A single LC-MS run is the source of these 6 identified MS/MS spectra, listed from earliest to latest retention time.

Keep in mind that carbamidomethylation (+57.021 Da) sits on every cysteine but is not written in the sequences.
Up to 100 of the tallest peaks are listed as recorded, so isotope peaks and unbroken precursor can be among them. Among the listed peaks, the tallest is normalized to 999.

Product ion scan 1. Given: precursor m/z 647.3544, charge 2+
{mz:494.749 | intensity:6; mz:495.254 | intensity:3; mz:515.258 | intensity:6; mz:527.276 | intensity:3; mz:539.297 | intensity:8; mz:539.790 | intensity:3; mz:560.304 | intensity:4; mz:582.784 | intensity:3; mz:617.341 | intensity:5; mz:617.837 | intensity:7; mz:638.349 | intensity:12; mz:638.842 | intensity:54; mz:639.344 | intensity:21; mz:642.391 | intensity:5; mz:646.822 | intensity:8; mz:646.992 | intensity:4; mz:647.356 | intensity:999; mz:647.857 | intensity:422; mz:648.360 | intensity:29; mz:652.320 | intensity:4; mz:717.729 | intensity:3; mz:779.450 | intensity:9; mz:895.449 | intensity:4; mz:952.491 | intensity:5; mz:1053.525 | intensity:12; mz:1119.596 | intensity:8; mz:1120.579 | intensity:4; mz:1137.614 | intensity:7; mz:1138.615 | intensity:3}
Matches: {"RAASEHPASVLR": "90%"}
PTMs: none
Calculated mass: 1292.6949 Da
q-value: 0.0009
Source protein: D-alanine-D-alanine ligase family protein (MXAN_4097, Q1D4Z8)
Order not shown by the fragments: A2-E5, P7-L11
Fragment ions: b10-H2O++ = 494.75 | b10-H2O++ isotope = 495.25 | b5+ = 515.26 | b11++ = 560.30 | prec-H2O++ = 638.35 | prec-NH3++ = 638.84 | prec-NH3++ isotope = 639.34 | y6+ = 642.39 | prec++ = 647.36 | prec++ isotope = 647.86 | prec++ 2nd isotope = 648.36 | b6+ = 652.32 | y7+ = 779.45 | b11+ = 1119.60 | y11-NH3+ = 1120.58 | y11+ = 1137.61 | y11+ isotope = 1138.62

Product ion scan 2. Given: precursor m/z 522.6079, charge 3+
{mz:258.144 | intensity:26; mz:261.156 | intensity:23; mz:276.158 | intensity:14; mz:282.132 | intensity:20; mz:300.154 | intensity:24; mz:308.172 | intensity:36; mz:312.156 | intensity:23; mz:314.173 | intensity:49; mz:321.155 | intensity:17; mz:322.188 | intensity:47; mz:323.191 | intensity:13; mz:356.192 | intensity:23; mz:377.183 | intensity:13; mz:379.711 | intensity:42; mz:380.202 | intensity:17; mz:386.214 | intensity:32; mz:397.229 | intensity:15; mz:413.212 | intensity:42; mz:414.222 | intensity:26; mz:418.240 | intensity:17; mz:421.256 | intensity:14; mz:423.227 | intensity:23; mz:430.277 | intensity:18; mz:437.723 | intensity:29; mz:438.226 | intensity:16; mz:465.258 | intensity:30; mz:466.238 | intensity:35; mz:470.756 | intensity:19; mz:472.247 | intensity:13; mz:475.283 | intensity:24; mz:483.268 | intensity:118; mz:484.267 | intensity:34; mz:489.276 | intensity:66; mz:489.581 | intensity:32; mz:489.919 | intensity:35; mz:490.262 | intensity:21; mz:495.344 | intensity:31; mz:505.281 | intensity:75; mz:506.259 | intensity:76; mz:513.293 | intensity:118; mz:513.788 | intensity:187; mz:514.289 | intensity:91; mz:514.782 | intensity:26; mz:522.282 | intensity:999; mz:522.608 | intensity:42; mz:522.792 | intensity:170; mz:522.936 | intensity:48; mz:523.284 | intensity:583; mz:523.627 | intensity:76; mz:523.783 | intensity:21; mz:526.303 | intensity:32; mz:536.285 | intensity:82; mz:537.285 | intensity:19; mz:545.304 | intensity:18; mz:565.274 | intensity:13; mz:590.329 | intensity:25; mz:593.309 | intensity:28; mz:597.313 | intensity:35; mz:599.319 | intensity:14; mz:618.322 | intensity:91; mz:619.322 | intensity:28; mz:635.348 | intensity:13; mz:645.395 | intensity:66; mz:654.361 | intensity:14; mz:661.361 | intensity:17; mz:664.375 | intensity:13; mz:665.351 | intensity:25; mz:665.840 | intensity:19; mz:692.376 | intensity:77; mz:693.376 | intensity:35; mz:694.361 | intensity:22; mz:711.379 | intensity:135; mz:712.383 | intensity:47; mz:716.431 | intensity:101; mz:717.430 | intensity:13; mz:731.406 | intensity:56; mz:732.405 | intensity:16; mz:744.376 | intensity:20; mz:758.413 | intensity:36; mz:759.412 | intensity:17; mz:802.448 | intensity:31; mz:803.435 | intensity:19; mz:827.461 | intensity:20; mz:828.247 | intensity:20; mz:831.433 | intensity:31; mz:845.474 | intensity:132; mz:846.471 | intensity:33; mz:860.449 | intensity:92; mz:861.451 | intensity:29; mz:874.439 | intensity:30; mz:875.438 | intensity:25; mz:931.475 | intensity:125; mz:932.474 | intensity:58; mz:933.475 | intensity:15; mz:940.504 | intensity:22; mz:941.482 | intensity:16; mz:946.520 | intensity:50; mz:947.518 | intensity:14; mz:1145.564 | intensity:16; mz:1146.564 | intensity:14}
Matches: {"VHAIDVGYGQLHEK": "99%"}
PTMs: none
Calculated mass: 1564.7998 Da
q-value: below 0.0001
Source protein: Hemolysin A (MXAN_4642, Q1D3G5)
Order not shown by the fragments: V1-H2, E13-K14
Fragment ions: y2-H2O+ = 258.14 | y2+ = 276.16 | int. AID = 300.15 | b3+ = 308.17 | int. HAI = 322.19 | int. HAI isotope = 323.19 | y6++ = 356.19 | int. VGYG = 377.18 | y3+ = 413.21 | b4+ = 421.26 | y7++ = 437.72 | y7++ isotope = 438.23 | y8++ = 466.24 | prec+++ = 522.61 | y4+ = 526.30 | b5+ = 536.29 | b5+ isotope = 537.29 | b6+ = 635.35 | y5+ = 654.36 | a7+ = 664.38 | y12++ = 665.35 | b7+ = 692.38 | b7+ isotope = 693.38 | y6-NH3+ = 694.36 | y6+ = 711.38 | y6+ isotope = 712.38 | y7+ = 874.44 | y7+ isotope = 875.44 | y8+ = 931.48 | y8+ isotope = 932.47 | y8+ 2nd isotope = 933.48 | y10+ = 1145.56 | y10+ isotope = 1146.56
Likely interfering peptide: IAELEAATAR (2+), giving b3+ = 314.17 | y4+ = 418.24 | y5+ = 489.28 | y6+ = 618.32 | y7+ = 731.41 | y8+ = 860.45

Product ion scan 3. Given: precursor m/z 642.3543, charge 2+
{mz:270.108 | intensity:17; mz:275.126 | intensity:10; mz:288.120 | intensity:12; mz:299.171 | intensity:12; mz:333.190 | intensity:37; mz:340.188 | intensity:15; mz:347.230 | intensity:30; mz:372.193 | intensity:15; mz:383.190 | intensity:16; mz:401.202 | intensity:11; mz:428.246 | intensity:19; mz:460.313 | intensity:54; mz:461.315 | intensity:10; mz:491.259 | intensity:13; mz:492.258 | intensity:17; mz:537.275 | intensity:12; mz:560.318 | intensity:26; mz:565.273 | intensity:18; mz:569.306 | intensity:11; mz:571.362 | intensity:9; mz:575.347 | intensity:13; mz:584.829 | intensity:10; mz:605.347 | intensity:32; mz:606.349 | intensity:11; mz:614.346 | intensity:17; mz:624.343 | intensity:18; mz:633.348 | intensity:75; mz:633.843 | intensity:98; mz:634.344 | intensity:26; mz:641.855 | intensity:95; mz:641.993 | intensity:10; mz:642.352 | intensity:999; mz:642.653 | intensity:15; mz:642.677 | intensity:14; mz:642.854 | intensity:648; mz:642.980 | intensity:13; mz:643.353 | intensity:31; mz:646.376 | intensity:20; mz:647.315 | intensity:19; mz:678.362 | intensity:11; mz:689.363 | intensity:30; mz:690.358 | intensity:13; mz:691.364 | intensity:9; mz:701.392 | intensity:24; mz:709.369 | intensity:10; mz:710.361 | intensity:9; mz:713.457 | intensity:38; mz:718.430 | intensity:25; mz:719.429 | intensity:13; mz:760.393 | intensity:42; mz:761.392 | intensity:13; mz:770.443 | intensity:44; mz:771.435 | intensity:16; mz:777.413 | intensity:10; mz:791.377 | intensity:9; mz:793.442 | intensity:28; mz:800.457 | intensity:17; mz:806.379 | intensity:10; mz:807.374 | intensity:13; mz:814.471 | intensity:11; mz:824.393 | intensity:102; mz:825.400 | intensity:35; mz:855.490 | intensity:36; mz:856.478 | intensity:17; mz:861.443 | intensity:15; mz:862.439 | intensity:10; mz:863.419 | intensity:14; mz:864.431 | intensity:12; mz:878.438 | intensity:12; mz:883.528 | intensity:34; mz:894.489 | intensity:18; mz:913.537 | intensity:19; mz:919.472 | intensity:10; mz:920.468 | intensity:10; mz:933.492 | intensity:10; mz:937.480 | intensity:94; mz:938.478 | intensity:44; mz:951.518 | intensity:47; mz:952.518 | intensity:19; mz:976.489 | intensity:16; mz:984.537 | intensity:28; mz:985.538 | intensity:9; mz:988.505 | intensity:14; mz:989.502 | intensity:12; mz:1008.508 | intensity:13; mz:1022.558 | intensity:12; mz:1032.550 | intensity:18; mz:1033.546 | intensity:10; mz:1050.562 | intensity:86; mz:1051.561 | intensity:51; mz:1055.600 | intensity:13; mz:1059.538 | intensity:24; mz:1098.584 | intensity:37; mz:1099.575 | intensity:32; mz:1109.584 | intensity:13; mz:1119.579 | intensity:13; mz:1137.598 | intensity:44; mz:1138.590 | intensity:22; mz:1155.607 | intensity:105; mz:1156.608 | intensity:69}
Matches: {"KGFGTFADLLSK": "99%"}
PTMs: none
Calculated mass: 1282.6921 Da
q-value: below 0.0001
Source protein: Ribosomal protein S1 family protein (MXAN_3559, Q1D6H1)
Order not shown by the fragments: none
Fragment ions: b3+ = 333.19 | y3+ = 347.23 | y4+ = 460.31 | y4+ isotope = 461.32 | b5+ = 491.26 | b11++ = 569.31 | y5+ = 575.35 | prec-H2O++ = 633.35 | prec-NH3++ = 633.84 | prec-NH3++ isotope = 634.34 | prec++ = 642.35 | prec++ isotope = 642.85 | prec++ 2nd isotope = 643.35 | y6+ = 646.38 | b7+ = 709.37 | y7+ = 793.44 | b8-H2O+ = 806.38 | b8-NH3+ = 807.37 | b8+ = 824.39 | b8+ isotope = 825.40 | y8+ = 894.49 | b9-H2O+ = 919.47 | b9-H2O+ isotope = 920.47 | y9-H2O+ = 933.49 | b9+ = 937.48 | b9+ isotope = 938.48 | y9+ = 951.52 | y9+ isotope = 952.52 | b10-H2O+ = 1032.55 | b10-H2O+ isotope = 1033.55 | b10+ = 1050.56 | b10+ isotope = 1051.56 | y10+ = 1098.58 | b11-H2O+ = 1119.58 | b11+ = 1137.60 | y11+ = 1155.61 | y11+ isotope = 1156.61
Likely interfering peptide: LPEIYTSMGATAENIASR (3+), giving b3+ = 340.19 | y5+ = 560.32 | y6+ = 689.36 | y7+ = 760.39 | y8+ = 861.44 | y10+ = 989.50

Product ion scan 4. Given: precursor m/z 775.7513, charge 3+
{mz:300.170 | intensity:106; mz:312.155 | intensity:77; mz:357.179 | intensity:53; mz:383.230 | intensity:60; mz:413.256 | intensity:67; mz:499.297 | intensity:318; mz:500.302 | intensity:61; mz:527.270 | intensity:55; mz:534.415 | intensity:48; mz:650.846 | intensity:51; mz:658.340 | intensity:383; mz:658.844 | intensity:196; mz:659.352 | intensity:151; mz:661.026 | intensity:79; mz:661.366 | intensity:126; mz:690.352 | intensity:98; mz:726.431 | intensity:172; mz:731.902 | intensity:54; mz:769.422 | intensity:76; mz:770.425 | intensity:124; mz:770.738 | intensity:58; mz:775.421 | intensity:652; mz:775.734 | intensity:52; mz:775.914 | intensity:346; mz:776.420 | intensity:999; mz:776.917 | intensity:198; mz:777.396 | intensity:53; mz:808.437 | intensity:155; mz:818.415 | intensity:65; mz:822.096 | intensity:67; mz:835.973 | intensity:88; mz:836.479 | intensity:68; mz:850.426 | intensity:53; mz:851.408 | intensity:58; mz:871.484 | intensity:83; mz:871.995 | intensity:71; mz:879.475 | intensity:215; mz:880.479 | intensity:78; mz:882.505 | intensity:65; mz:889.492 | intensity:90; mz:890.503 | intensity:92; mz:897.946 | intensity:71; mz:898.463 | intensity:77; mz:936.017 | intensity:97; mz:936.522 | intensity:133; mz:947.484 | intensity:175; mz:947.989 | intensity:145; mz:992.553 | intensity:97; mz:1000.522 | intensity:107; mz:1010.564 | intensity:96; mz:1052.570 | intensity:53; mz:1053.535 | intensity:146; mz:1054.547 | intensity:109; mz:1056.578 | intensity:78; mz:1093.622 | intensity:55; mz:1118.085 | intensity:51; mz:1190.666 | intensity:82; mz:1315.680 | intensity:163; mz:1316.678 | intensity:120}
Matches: {"LWLIDQLQPGGSQYNLPGAVR": "90%"}
PTMs: none
Calculated mass: 2324.2277 Da
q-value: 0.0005
Source protein: Non-ribosomal peptide synthetase/polyketide synthase (MXAN_3779, Q1D5W2)
Order not shown by the fragments: L1-W2, I4-Q6, P9-Q13, N15-L16, P17-R21
Fragment ions: b2+ = 300.17 | int. IDQ = 357.18 | b3+ = 413.26 | y5+ = 499.30 | y5+ isotope = 500.30 | y13++ = 658.34 | y13++ isotope = 658.84 | y7+ = 726.43 | b6+ = 769.42 | b7+ = 882.51 | y8+ = 889.49 | y8+ isotope = 890.50 | b8-H2O+ = 992.55 | y9-NH3+ = 1000.52 | b8+ = 1010.56 | y13+ = 1315.68 | y13+ isotope = 1316.68

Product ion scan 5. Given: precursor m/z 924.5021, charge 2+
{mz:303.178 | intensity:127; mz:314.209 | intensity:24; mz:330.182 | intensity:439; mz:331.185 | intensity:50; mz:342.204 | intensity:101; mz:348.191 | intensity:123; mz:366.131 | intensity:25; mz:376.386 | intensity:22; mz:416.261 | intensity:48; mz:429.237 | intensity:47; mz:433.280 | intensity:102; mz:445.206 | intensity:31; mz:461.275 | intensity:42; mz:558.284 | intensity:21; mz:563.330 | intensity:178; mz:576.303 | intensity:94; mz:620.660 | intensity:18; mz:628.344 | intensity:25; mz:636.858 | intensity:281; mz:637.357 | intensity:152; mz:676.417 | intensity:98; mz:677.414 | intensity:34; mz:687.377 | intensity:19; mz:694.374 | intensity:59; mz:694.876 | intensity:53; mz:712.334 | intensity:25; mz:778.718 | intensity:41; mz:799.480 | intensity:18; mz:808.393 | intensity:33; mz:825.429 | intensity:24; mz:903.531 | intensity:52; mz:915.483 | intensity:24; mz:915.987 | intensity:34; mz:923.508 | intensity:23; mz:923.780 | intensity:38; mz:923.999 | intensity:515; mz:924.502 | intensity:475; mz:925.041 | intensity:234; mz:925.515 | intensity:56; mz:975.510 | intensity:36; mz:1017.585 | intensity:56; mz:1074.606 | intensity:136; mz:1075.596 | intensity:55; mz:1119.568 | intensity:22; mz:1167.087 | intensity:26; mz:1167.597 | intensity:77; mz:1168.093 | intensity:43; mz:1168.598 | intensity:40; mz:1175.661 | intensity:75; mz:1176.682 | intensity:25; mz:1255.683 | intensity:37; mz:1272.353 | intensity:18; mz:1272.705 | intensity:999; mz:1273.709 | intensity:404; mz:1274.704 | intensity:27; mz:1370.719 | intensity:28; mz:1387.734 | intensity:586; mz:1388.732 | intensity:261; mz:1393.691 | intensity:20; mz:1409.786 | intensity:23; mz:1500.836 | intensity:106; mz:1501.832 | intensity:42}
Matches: {"FSLIDPTGNNIIFIQR": "99%"}
PTMs: none
Calculated mass: 1846.9941 Da
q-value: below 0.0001
Source protein: Glyoxalase (MXAN_2224, Q1DA78)
Order not shown by the fragments: F1-L3, N10-I11, Q15-R16
Fragment ions: y2+ = 303.18 | int. SLI = 314.21 | b3-H2O+ = 330.18 | b3-H2O+ isotope = 331.19 | int. LID = 342.20 | b3+ = 348.19 | y3+ = 416.26 | int. SLID = 429.24 | a4+ = 433.28 | b4+ = 461.28 | y4+ = 563.33 | b5+ = 576.30 | y11-NH3++ = 628.34 | y11++ = 636.86 | y11++ isotope = 637.36 | y5+ = 676.42 | y12++ = 694.37 | y12++ isotope = 694.88 | y7+ = 903.53 | prec-NH3++ = 915.99 | prec++ = 924.50 | y8+ = 1017.59 | y9+ = 1074.61 | y10+ = 1175.66 | y11-NH3+ = 1255.68 | y11+ = 1272.71 | y11+ isotope = 1273.71 | y11+ 2nd isotope = 1274.70 | y12-NH3+ = 1370.72 | y12+ = 1387.73 | y12+ isotope = 1388.73 | y13+ = 1500.84 | y13+ isotope = 1501.83

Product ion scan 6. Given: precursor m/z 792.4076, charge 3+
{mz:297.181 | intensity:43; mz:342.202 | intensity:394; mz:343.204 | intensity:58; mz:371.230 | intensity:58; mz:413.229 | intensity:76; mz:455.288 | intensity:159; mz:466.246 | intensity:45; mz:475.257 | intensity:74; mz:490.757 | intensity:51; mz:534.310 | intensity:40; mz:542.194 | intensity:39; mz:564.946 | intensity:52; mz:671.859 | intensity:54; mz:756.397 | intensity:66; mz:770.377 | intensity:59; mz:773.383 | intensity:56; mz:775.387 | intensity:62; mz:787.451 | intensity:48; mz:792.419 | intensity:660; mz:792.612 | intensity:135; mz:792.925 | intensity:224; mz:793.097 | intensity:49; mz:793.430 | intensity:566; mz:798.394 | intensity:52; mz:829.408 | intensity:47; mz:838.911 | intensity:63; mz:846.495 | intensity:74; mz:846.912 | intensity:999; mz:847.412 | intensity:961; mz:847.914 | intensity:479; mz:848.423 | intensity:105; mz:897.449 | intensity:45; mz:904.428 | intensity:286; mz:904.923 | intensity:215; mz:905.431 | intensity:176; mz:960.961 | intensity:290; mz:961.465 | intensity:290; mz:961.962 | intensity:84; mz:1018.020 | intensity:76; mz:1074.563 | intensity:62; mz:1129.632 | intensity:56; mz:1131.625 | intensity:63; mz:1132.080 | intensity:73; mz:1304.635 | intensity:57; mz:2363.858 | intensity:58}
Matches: {"IDLLLDPGSFCELDKFVTHR": "90%"}
PTMs: only the fixed ones
Calculated mass: 2374.1991 Da
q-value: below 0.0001
Source protein: Propionyl-CoA carboxylase beta chain (pccB, Q1DDA0)
Order not shown by the fragments: I1-L3, G8-F10, C11-D14, K15-V17, T18-R20
Fragment ions: b3+ = 342.20 | b3+ isotope = 343.20 | y3+ = 413.23 | b4+ = 455.29 | y6+ = 787.45 | y13++ = 798.39 | y14++ = 846.91 | y14++ isotope = 847.41 | y14++ 2nd isotope = 847.91 | y14++ 3rd isotope = 848.42 | y15++ = 904.43 | y15++ isotope = 904.92 | y15++ 2nd isotope = 905.43 | y16++ = 960.96 | y16++ isotope = 961.47 | y16++ 2nd isotope = 961.96 | y10+ = 1304.64

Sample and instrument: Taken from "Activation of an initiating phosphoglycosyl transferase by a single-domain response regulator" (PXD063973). Taxonomy: Myxococcus xanthus DK 1622. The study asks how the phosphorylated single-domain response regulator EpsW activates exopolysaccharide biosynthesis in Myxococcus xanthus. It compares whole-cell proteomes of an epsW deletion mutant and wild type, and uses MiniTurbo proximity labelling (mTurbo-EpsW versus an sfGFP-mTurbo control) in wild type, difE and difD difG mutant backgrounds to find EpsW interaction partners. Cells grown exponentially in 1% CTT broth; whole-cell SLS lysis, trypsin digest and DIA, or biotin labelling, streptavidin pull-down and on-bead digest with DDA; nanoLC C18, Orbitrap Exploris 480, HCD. Sample details: strain: DK1622 background; material: cells. The digestion used trypsin. Acquisition: HCD on Orbitrap Exploris 480.